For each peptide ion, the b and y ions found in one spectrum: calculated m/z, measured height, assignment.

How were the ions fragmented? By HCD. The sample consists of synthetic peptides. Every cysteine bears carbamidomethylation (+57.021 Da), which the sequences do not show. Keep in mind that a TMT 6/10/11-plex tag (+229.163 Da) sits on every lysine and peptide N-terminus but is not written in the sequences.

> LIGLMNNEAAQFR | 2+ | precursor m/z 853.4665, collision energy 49
175.119 -> I=470 [y1]
322.187 -> I=110 [y2]
343.254 -> I=999 [b1]
450.246 -> I=40 [y3]
456.338 -> I=330 [b2]
513.360 -> I=789 [b3]
521.283 -> I=50 [y4]
592.320 -> I=130 [y5]
626.444 -> I=529 [b4]
721.363 -> I=20 [y6]
757.484 -> I=160 [b5]
835.406 -> I=20 [y7]
871.527 -> I=100 [b6]
949.449 -> I=10 [y8]
985.570 -> I=30 [b7]
1080.489 -> I=10 [y9]
1114.613 -> I=10 [b8]
1250.595 -> I=10 [y11]

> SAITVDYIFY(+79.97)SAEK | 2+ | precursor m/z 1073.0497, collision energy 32
317.202 -> I=230 [b1]
376.276 -> I=789 [y1]
388.239 -> I=569 [b2]
501.323 -> I=739 [b3]
505.318 -> I=220 [y2]
576.355 -> I=170 [y3]
602.371 -> I=470 [b4]
663.387 -> I=310 [y4]
701.440 -> I=310 [b5]
816.466 -> I=999 [b6]
906.417 -> I=180 [y5]
979.530 -> I=340 [b7]
1053.486 -> I=410 [y6]
1092.614 -> I=330 [b8]
1166.570 -> I=140 [y7]
1329.633 -> I=400 [y8]
1444.660 -> I=240 [y9]
1543.728 -> I=110 [y10]
1644.776 -> I=170 [y11]

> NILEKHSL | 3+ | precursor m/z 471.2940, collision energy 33
110.071 -> I=290 [imm. H]
132.102 -> I=30 [y1]
219.134 -> I=90 [y2]
344.213 -> I=60 [b1]
356.193 -> I=70 [y3]
357.229 -> I=30 [y4++]
457.297 -> I=190 [b2]
528.845 -> I=999 [b5++]
570.381 -> I=80 [b3]
597.374 -> I=170 [b6++]
699.424 -> I=80 [b4]
713.451 -> I=20 [y4]
842.493 -> I=20 [y5]

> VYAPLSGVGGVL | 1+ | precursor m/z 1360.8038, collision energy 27
329.239 -> I=170 [b1]
492.302 -> I=290 [b2]
501.303 -> I=20 [y6]
563.339 -> I=999 [b3]
588.335 -> I=60 [y7]
660.392 -> I=60 [b4]
773.476 -> I=390 [b5]
798.472 -> I=679 [y9]
860.508 -> I=370 [b6]
869.509 -> I=170 [y10]
917.529 -> I=230 [b7]
1016.598 -> I=619 [b8]
1032.572 -> I=110 [y11]
1073.619 -> I=190 [b9]
1130.641 -> I=200 [b10]
1229.709 -> I=639 [b11]

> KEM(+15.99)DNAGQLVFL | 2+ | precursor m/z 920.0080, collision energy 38
279.170 -> I=112 [y2]
582.310 -> I=71 [b6++]
587.428 -> I=31 [b1]
610.821 -> I=173 [b7++]
674.850 -> I=999 [b8++]
716.471 -> I=20 [b2]
731.392 -> I=326 [b9++]
780.926 -> I=51 [b10++]
978.533 -> I=10 [b4]
1092.576 -> I=10 [b5]
1220.635 -> I=20 [b7]
1348.693 -> I=20 [b8]

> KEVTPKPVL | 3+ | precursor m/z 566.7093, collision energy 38
132.102 -> I=30 [y1]
231.170 -> I=100 [y2]
294.218 -> I=130 [b1++]
328.223 -> I=410 [y3]
343.244 -> I=20 [y4++]
358.739 -> I=999 [b2++]
391.771 -> I=30 [y5++]
408.273 -> I=749 [b3++]
458.797 -> I=989 [b4++]
507.323 -> I=30 [b5++]
587.428 -> I=50 [b1]
685.481 -> I=140 [y4]
685.952 -> I=440 [b6++]
716.471 -> I=130 [b2]
734.479 -> I=40 [b7++]
782.534 -> I=639 [y5]
815.539 -> I=140 [b3]
883.581 -> I=240 [y6]
916.587 -> I=240 [b4]
982.650 -> I=90 [y7]
1111.692 -> I=60 [y8]

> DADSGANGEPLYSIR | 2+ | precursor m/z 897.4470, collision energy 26
175.119 -> I=250 [y1]
288.203 -> I=40 [y2]
345.197 -> I=260 [b1]
375.235 -> I=80 [y3]
416.234 -> I=110 [b2]
531.261 -> I=999 [b3]
538.298 -> I=60 [y4]
618.293 -> I=100 [b4]
651.382 -> I=10 [y5]
675.315 -> I=50 [b5]
746.352 -> I=120 [b6]
748.435 -> I=659 [y6]
860.395 -> I=130 [b7]
877.478 -> I=40 [y7]
917.416 -> I=60 [b8]
934.499 -> I=100 [y8]
1046.459 -> I=789 [b9]
1048.542 -> I=90 [y9]
1119.579 -> I=40 [y10]
1176.601 -> I=100 [y11]
1256.596 -> I=90 [b11]
1263.633 -> I=719 [y12]
1378.660 -> I=90 [y13]
1419.659 -> I=70 [b12]
1449.697 -> I=160 [y14]
1619.775 -> I=80 [b14]

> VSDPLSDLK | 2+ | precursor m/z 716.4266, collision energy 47
329.239 -> I=480 [b1]
376.276 -> I=430 [y1]
416.271 -> I=270 [b2]
489.360 -> I=539 [y2]
531.298 -> I=999 [b3]
604.387 -> I=80 [y3]
628.350 -> I=60 [b4]
691.419 -> I=110 [y4]
741.434 -> I=30 [b5]
804.503 -> I=30 [y5]
828.466 -> I=10 [b6]
901.556 -> I=140 [y6]
943.493 -> I=70 [b7]
1103.615 -> I=10 [y8]

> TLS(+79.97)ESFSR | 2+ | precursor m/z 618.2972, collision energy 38
175.119 -> I=999 [y1]
262.151 -> I=160 [y2]
331.218 -> I=470 [b1]
409.219 -> I=100 [y3]
444.302 -> I=230 [b2]
496.251 -> I=430 [y4]
625.294 -> I=100 [y5]